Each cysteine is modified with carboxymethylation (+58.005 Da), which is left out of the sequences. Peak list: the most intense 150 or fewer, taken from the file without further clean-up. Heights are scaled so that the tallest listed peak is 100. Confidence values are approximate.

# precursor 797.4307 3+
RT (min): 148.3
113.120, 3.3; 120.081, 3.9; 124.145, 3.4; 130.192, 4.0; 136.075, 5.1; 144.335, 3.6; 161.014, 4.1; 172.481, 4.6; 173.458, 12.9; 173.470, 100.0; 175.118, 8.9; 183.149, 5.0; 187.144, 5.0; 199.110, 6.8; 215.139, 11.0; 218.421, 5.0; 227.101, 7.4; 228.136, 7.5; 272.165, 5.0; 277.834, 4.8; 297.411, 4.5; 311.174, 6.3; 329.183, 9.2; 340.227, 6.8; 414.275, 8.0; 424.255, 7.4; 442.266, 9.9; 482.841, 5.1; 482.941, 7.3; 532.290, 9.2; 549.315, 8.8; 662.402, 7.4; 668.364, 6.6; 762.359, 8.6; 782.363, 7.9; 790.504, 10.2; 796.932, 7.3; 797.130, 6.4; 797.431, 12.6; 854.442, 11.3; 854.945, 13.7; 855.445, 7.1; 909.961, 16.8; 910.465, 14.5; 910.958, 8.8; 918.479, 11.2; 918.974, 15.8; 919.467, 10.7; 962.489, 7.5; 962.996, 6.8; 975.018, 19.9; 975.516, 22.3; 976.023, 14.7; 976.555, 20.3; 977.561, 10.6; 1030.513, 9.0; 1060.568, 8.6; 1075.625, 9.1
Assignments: {"175.12": "y1 +R", "549.32": "y4 +NFI", "662.40": "y5 +L", "790.50": "y6 +K", "976.56": "y8 +AD", "1075.63": "y9 +V", "668.36": "y11^2 +CV", "854.44": "y15^2", "918.48": "y16^2 +Q", "975.02": "y17^2 +L", "272.17": "b3 +TGL", "329.18": "b4 +G", "442.27": "b5 +L", "532.29": "y4-NH3", "909.96": "y16-NH3^2", "311.17": "b4-H2O", "424.26": "b5-H2O", "414.28": "a5", "797.43": "parent^3", "228.14": "GLG internal", "120.08": "immonium F", "854.95": "y15^2 M+1", "855.45": "y15^2 M+2", "910.47": "y16-NH3^2 M+1", "918.97": "y16^2 M+1", "975.52": "y17^2 M+1", "976.02": "y17^2 M+2", "977.56": "y8 M+1"}
Assignment: TGLGLLQDSGLCVVADKLNFIR [0.99]
Mods: only the fixed ones; Molecular formula: C105H176N28O33S; Monoisotopic mass: 2389.2675 Da; Share of listed intensity explained: 51%; Neutral mass: 2389.270 Da; Residues whose order the peaks leave open: T1-L3, D8-L11, C12-V13, A15-D16, N19-I21

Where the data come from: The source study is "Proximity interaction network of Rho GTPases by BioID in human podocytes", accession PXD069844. The sample is from Homo sapiens. BioID proximity labelling in immortalized human podocytes with BirA-tagged RhoA, Rac1 and Cdc42 baits. Baits cover wild-type, nucleotide-free and constitutively active forms to map interactors of each nucleotide state. Sample details: material: immortalized podocytes, streptavidin pulldown. The peptides result from digestion with trypsin. Tandem mass spectra were obtained on Orbitrap Fusion.